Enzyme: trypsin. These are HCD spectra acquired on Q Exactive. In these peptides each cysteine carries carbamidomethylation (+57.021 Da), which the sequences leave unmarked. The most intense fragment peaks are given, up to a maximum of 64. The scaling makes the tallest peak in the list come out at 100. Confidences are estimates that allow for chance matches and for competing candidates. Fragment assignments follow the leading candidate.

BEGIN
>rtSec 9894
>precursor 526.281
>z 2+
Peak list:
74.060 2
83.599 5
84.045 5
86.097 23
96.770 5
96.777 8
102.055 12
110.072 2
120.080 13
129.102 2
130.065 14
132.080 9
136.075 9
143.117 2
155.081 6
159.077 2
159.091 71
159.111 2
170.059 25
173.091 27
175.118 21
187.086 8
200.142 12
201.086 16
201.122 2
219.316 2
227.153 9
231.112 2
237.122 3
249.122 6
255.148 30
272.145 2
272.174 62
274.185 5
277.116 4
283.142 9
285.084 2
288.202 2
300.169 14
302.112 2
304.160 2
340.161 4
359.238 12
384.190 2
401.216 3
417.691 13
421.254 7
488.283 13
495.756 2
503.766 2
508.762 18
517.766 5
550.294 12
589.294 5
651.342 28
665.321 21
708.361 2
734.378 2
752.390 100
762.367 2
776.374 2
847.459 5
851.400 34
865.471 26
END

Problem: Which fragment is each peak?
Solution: 752.39 = y6, 159.09 = imm W, 272.17 = a2, 651.34 = y5, 173.09 = int(EA-28), 865.47 = y7, 86.10 = imm L/I, 175.12 = y1, 201.09 = int(EA), 300.17 = b2, 488.28 = y4, 102.06 = imm E, 359.24 = y3, 136.08 = imm Y, 517.77 = prec-17^2, 847.46 = y7-18, 84.05 = imm E-18, 401.22 = b3, 734.38 = y6-18, 288.20 = y2, 74.06 = imm T

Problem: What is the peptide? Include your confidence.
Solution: WLTYEALR (0.99)

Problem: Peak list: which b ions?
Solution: b2 and b3.